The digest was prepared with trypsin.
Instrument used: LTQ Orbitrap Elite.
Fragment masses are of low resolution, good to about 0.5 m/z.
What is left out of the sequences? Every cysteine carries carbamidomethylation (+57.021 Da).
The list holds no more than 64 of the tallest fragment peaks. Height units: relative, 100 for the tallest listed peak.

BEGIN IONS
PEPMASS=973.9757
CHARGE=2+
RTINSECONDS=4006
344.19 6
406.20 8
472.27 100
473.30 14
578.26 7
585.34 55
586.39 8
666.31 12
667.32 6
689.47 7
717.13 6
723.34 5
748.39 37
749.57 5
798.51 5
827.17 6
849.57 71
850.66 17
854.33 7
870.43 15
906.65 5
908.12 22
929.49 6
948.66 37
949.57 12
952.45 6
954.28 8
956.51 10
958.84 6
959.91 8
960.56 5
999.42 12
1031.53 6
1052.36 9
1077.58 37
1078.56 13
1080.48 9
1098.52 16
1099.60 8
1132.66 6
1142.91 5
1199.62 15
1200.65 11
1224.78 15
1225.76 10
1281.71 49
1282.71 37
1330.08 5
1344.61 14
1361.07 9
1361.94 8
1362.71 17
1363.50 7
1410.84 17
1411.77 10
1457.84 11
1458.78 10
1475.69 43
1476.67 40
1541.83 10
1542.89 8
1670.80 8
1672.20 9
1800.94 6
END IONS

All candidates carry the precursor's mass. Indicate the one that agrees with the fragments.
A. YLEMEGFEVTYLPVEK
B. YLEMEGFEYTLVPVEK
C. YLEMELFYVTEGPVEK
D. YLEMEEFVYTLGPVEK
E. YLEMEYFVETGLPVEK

Choose A, YLEMEGFEVTYLPVEK. Count the b and y ions that match: 22 for A, 16 for B, 10 for C, 11 for D and 12 for E.

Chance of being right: 99%
Identified fragments:
406.20: b3
472.27: y4
473.30: y4 M+1
585.34: y5
586.39: y5 M+1
666.31: b5
667.32: b5 M+1
723.34: b6
748.39: y6
749.57: y6 M+1
827.17: y14-H2O++
849.57: y7
850.66: y7 M+1
870.43: b7
948.66: y8
949.57: y8 M+1
999.42: b8
1077.58: y9
1078.56: y9 M+1
1080.48: b9-H2O
1098.52: b9
1099.60: b9 M+1
1199.62: b10
1200.65: b10 M+1
1224.78: y10
1225.76: y10 M+1
1281.71: y11
1282.71: y11 M+1
1344.61: b11-H2O
1362.71: b11
1410.84: y12
1411.77: y12 M+1
1457.84: b12-H2O
1458.78: b12-H2O M+1
1475.69: b12
1476.67: b12 M+1
1541.83: y13
1542.89: y13 M+1
1670.80: y14
1800.94: b15